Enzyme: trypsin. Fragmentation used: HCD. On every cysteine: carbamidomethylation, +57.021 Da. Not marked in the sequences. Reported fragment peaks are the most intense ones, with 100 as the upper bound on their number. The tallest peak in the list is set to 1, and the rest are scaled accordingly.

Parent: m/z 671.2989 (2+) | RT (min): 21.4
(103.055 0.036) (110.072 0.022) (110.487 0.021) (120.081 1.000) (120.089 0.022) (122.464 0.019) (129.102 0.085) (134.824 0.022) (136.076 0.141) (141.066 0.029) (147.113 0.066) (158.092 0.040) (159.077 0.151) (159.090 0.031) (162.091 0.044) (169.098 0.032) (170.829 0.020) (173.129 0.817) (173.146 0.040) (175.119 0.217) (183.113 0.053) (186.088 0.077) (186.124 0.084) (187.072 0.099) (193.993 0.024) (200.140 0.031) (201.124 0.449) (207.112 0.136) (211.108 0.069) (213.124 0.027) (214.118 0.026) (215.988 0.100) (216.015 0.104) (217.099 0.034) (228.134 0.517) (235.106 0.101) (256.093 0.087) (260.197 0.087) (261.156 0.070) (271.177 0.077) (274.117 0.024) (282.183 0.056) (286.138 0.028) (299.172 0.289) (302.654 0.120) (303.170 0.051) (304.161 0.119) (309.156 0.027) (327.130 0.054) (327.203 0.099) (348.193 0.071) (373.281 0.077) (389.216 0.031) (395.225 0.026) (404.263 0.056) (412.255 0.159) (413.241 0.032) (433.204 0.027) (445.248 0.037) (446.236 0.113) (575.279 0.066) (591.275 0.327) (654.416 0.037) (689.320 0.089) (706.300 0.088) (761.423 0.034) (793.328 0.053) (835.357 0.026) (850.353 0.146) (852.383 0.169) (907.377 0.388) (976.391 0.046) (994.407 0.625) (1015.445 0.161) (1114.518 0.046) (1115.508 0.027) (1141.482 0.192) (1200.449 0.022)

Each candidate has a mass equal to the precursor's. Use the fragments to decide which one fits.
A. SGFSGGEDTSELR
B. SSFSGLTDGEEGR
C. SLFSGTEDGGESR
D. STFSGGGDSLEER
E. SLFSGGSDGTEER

Option: E; peptide: SLFSGGSDGTEER.

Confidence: high, 99%
Peak identities:
mz,ion
120.081,imm(F)
141.066,int. GT-H2O
158.092,y1-NH3
159.077,int. GT
173.129,a2
175.119,y1
183.113,b2-H2O
201.124,b2
207.112,int. FS-CO
217.099,int. FS-H2O
235.106,int. FS
304.161,y2
348.193,b3
433.204,y3
591.275,y5
706.300,y6
793.328,y7
850.353,y8
907.377,y9
976.391,y10-H2O
994.407,y10
1141.482,y11
Likely co-fragmented peptide: INVYYNEGQGGK, 2+, precursor 671.33. Ions: y1 147.113, b2 228.134, y3 261.156, b3 327.203, y4 389.216, y5 446.236, y6 575.279, y7 689.320, y8 852.383, y9 1015.445, y10 1114.518